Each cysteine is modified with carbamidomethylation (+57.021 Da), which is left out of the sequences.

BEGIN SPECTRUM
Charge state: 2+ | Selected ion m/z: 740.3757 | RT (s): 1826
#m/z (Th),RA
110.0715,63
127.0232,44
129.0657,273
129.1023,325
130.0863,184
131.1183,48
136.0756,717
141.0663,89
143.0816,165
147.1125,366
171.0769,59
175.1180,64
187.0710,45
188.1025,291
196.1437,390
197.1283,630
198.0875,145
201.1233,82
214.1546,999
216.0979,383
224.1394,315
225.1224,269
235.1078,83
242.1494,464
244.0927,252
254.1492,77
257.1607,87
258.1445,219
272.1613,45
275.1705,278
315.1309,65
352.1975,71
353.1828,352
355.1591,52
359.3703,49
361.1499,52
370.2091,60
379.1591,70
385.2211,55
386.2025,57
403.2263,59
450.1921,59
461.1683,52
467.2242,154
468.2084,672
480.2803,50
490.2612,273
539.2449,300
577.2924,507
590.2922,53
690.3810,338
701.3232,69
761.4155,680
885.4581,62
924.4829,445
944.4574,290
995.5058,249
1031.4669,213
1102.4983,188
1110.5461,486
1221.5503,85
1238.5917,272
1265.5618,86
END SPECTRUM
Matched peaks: 129.1023: y1-H2O+ | 130.0863: y1-NH3+ | 136.0756: immonium Y | 147.1125: y1+ | 187.0710: internal-DA | 188.1025: internal-SQ-CO | 198.0875: internal-SQ-H2O | 201.1233: internal-LS | 214.1546: a2+ | 216.0979: internal-SQ | 224.1394: b2-H2O+ | 225.1224: b2-NH3+ | 235.1078: internal-AY | 242.1494: b2+ | 244.0927: internal-QD | 254.1492: internal-ALS-H2O | 257.1607: y2-H2O+ | 258.1445: y2-NH3+ | 272.1613: internal-ALS | 275.1705: y2+ | 315.1309: internal-QDA | 352.1975: b3-H2O+ | 353.1828: b3-NH3+ | 370.2091: b3+ | 385.2211: y3-H2O+ | 386.2025: y3-NH3+ | 403.2263: y3+ | 467.2242: b4-H2O+ | 468.2084: b4-NH3+ | 490.2612: y4+ | 539.2449: b5-NH3+ | 577.2924: y5+ | 690.3810: y6+ | 701.3232: b6-H2O+ | 761.4155: y7+ | 885.4581: b8-H2O+ | 924.4829: y8+ | 995.5058: y9+ | 1110.5461: y10+ | 1221.5503: y11-NH3+ | 1238.5917: y11+
Call: QLQDAYALSSQQK
Reliability: 0.99
Modifications: none
Molecular formula: C63H102N18O23
Calculated mass: 1478.7365 Da
Precursor error: +0.2 ppm
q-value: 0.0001
Protein: Probable acetyl-CoA acetyltransferase (yqeF, Q46939)
Residues: 173-185

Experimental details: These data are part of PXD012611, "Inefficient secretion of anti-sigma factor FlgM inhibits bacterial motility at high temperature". The sample material stems from Escherichia coli. Proteolysis was carried out with trypsin. These spectra were measured on Q Exactive.